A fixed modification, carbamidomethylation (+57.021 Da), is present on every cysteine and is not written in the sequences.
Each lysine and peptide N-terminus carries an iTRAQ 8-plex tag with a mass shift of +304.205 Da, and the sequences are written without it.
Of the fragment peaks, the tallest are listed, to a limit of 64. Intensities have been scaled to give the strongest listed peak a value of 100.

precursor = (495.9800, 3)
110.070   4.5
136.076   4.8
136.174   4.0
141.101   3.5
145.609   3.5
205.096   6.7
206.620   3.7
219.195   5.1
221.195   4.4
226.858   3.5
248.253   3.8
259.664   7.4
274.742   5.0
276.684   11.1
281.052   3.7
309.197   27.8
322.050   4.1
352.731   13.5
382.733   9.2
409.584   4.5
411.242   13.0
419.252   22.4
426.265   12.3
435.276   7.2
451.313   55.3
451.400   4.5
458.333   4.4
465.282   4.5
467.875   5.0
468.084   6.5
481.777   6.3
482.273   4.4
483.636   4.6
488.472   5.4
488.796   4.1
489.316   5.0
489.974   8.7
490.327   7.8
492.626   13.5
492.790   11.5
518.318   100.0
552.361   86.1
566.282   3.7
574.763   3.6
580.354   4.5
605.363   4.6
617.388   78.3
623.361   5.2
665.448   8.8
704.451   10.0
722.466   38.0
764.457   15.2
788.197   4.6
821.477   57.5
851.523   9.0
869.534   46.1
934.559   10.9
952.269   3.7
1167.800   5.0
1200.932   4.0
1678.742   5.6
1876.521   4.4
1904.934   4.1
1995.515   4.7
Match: NVVFGLTK [secure, 99%]
Modified residues: only the fixed ones | Precursor error: +0.4 ppm | Residues whose order the peaks leave open: none
Ion assignments: 205.10 is internal FG; 276.68 is y2++; 352.73 is y4-H2O++; 419.25 is b1; 426.27 is y5-H2O++; 451.31 is y1; 489.97 is precursor-H2O+++; 490.33 is a2; 518.32 is b2; 552.36 is y2; 617.39 is b3; 665.45 is y3; 704.45 is y4-H2O; 722.47 is y4; 764.46 is b4; 821.48 is b5; 851.52 is y5-H2O; 869.53 is y5; 934.56 is b6

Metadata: In terms of species, the sample is from Phaeodactylum tricornutum. Acquisition instrument: LTQ Orbitrap Velos.